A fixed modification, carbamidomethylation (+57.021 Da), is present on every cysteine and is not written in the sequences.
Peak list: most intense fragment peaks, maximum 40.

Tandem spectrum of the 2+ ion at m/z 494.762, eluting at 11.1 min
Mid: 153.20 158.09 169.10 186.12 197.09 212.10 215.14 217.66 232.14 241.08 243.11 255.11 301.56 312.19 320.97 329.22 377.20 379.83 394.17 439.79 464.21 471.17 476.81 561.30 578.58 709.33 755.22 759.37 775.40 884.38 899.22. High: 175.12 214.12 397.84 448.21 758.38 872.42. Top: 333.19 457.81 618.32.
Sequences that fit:
  VNR[+0.9840]GLDTGR (0.98)
Mods: citrullination on R3 | Molecular formula: C39H69N15O15 | Theoretical neutral mass: 987.5098 Da | Matched intensity: 54% | Bonds covered: 7 of 8 | From protein: Coronin-1A (CORO1A, P31146) | Location: 406-414 | Protein's organism: Homo sapiens
Fragment annotation:
m/z 158.09: y1-NH3
m/z 175.12: y1
m/z 186.12: a2
m/z 197.09: b2-NH3
m/z 214.12: b2
m/z 232.14: y2
m/z 333.19: y3
m/z 448.21: y4
m/z 561.30: y5
m/z 618.32: y6
m/z 758.38: y7-NH3
m/z 775.40: y7
m/z 872.42: y8-NH3

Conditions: Taxon: Homo sapiens. Sample details: material: monocyte culture supernatant (secretome); method: SDS-PAGE in-gel digest, nanoLC-MS/MS Q Exactive HCD, label-free. The digesting enzyme was trypsin. Fragmentation technique: HCD.